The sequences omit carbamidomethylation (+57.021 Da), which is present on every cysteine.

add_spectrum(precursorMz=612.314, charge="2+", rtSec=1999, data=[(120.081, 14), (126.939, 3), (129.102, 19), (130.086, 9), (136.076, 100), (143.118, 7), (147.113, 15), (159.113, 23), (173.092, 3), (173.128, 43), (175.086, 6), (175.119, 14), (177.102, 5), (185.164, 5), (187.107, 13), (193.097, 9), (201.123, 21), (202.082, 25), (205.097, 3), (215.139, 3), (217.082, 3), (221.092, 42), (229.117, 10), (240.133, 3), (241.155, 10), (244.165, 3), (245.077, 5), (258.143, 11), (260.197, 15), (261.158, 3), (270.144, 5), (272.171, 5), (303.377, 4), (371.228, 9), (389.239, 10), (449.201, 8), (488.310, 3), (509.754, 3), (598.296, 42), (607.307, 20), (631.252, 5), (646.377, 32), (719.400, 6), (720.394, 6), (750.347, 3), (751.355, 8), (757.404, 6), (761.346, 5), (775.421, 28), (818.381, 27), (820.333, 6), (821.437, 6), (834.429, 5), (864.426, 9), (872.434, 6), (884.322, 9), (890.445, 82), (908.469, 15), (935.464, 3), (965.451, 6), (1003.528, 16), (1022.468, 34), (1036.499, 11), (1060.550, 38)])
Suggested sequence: YGIDEGTVELK
Confidence: firm, 99%
Mods: none
Backbone bonds with an ion: 9 of 10
Measured neutral mass: 1222.613 Da
Matched peaks: 136.076 = Y immonium, 890.445 = y8, 173.128 = int TV-CO, 221.092 = b2, 1060.550 = y10, 646.377 = y6, 775.421 = y7, 201.123 = int TV, 129.102 = y1-H2O, 1003.528 = y9, 260.197 = y2, 147.113 = y1, 258.143 = int GTV, 229.117 = int ID, 389.239 = y3, 193.097 = a2, 371.228 = y3-H2O, 130.086 = y1-NH3, 449.201 = b4, 872.434 = y8-H2O, 757.404 = y7-H2O, 245.077 = int DE, 488.310 = y4, 217.082 = int DE-CO, 240.133 = int GTV-H2O

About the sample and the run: Digestion protease: trypsin. The fragments were produced by HCD.